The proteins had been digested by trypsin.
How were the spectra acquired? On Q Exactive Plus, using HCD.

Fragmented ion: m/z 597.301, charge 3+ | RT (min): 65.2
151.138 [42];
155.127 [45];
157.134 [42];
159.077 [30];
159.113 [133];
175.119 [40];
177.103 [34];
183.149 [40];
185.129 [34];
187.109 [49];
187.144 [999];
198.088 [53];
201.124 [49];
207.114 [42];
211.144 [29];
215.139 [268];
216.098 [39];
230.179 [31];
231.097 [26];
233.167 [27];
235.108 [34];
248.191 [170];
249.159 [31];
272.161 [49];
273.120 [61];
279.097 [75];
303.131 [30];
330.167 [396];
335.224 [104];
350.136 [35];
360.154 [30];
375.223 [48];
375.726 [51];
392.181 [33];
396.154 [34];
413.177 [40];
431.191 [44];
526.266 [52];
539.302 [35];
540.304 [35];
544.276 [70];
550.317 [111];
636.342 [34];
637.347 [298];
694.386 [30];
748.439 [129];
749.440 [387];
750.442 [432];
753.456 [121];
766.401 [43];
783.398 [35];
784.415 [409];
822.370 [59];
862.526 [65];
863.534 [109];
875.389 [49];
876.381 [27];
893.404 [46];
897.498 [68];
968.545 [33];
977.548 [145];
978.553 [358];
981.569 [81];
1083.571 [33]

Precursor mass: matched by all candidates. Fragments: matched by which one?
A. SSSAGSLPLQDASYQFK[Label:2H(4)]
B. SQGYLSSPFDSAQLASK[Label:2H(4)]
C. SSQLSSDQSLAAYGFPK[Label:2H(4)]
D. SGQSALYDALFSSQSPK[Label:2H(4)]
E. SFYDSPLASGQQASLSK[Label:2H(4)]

Answer: D

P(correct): 99%
Peak annotations:
y1	151.138
y3-H2O++	159.113
y2	248.191
int(SAL)	272.161
b3	273.120
int(SSQ)	303.131
y3	335.224
int(YDA)	350.136
b4	360.154
int(LYD)	392.181
b5-H2O	413.177
b5	431.191
b6-H2O	526.266
b6	544.276
y5	550.317
y6	637.347
y7-H2O	766.401
y7	784.415
b8	822.370
b9-H2O	875.389
b9-NH3	876.381
b9	893.404
y8	897.498
y9	968.545
y10	1083.571